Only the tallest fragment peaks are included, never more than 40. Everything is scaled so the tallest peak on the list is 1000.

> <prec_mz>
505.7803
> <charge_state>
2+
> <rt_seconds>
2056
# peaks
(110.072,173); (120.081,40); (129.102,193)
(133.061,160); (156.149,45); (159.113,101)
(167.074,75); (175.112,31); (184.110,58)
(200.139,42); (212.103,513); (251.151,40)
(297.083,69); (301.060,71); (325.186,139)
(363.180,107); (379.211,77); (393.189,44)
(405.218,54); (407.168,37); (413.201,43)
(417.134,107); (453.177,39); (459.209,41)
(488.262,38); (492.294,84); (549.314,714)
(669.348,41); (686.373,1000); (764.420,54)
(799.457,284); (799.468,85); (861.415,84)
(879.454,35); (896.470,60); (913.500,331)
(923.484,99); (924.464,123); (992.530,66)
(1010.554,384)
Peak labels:
379.21: y3 +FGR
492.29: y4 +I
549.31: y5 +G
686.37: y6 +H
799.46: y7 +L
913.50: y8 +N
212.10: b2 +PN
325.19: b3 +L
669.35: y6-NH3
896.47: y8-NH3
184.11: a2
1010.55: prec
251.15: int. LH
110.07: immonium H
120.08: immonium F
Best candidate: PNLHGIFGR [fairly confident, 95%]; or PNLHGLFGR [doubtful, 5%]
These differ only by I and L, which have the same mass.
Modifications: none | Bond coverage: 6 of 8 | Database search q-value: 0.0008 | Precursor neutral mass: 1009.546 Da

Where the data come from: The protease here was trypsin.